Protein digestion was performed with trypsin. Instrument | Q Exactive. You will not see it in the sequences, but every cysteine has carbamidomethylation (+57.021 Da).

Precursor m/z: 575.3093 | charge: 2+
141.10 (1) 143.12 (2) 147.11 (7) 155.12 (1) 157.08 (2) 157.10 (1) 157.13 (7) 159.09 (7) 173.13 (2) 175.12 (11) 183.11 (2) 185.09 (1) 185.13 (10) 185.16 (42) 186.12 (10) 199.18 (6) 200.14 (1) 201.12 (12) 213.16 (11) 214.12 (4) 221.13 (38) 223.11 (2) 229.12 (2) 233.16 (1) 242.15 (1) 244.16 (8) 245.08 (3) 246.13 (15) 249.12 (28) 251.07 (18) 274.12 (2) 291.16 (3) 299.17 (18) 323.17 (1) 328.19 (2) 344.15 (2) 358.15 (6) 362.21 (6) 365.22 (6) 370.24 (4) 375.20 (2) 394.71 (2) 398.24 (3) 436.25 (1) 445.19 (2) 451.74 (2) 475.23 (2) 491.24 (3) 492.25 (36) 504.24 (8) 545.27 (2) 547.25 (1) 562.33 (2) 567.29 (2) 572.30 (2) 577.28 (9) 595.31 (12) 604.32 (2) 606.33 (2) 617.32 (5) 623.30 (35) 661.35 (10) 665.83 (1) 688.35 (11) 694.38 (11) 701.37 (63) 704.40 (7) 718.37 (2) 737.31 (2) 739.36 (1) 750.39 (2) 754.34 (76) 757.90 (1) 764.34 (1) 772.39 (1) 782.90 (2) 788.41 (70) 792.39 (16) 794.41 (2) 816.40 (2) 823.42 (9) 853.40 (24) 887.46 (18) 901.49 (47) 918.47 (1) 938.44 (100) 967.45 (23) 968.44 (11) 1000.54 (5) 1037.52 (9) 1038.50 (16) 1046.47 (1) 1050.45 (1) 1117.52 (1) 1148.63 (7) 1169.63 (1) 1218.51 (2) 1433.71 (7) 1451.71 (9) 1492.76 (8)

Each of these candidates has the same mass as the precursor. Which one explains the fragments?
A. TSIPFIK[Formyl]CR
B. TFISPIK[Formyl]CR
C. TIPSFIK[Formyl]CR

Answer: B

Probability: 90%
Interpreted peaks:
175.12  y1
221.13  a2
249.12  b2
362.21  b3
394.71  y6^2+
491.24  y3
604.32  y4
701.37  y5
788.41  y6
901.49  y7